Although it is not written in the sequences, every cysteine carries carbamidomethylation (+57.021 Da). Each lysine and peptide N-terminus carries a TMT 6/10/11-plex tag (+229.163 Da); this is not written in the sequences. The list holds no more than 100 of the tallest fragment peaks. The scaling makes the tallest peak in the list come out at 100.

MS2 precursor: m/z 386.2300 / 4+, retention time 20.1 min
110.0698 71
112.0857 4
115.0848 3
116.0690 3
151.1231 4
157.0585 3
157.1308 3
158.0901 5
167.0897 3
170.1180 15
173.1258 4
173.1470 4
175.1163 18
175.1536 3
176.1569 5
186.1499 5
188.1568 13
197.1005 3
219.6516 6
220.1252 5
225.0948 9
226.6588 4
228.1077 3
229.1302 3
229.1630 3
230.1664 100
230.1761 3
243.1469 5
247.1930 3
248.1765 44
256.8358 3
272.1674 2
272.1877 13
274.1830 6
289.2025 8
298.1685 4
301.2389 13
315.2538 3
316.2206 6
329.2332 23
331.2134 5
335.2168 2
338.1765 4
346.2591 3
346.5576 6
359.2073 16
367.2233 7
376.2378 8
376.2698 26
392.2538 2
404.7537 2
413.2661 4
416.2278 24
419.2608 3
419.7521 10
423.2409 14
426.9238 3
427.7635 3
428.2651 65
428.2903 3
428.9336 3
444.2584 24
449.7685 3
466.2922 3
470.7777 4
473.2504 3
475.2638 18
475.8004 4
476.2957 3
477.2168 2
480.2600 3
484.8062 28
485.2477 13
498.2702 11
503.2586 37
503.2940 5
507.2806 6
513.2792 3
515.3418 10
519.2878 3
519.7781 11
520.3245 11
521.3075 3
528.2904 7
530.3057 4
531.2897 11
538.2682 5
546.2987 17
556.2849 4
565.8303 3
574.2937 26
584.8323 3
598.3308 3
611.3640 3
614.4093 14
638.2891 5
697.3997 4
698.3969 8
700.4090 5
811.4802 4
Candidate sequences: {"EGSALSHVRK": "confident, 99%"}
Mods: only the fixed ones; Monoisotopic mass: 1540.9091 Da; Share of listed intensity explained: 55%; Backbone bonds with an ion: 8 of 9; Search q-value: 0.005; Protein match: Protein LSM12 (Lsm12, Q9D0R8); Location: 155-164
Fragment matches:
110.0698: Imm-H
112.0857: Imm-R-NH3
197.1005: internal SH-CO
225.0948: internal SH
230.1664: whole tag
256.8358: y4+++
316.2206: y3++
331.2134: a1
338.1765: internal LSH
359.2073: b1
376.2378: y4-NH3++
376.2698: y1
416.2278: b2
419.2608: y5-H2O++
419.7521: y5-NH3++
428.2651: y5++
475.2638: a3
475.8004: y6-H2O++
476.2957: y6-NH3++
480.2600: internal SHVR
484.8062: y6++
485.2477: b3-H2O
503.2586: b3
515.3418: y2-NH3
520.3245: y7++
546.2987: a4
556.2849: b4-H2O
574.2937: b4
614.4093: y3-NH3

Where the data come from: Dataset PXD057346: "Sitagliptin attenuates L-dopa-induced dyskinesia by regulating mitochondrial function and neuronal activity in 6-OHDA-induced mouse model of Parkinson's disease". Biological source: Mus musculus. Experimental condition: run type: fraction series; material: striatum; mixed conditions: vehicle + L-dopa and sitagliptin + L-dopa; fraction: fraction 01. Protease for the digest: trypsin. Fragment spectra were generated by HCD and measured on Orbitrap Exploris 240.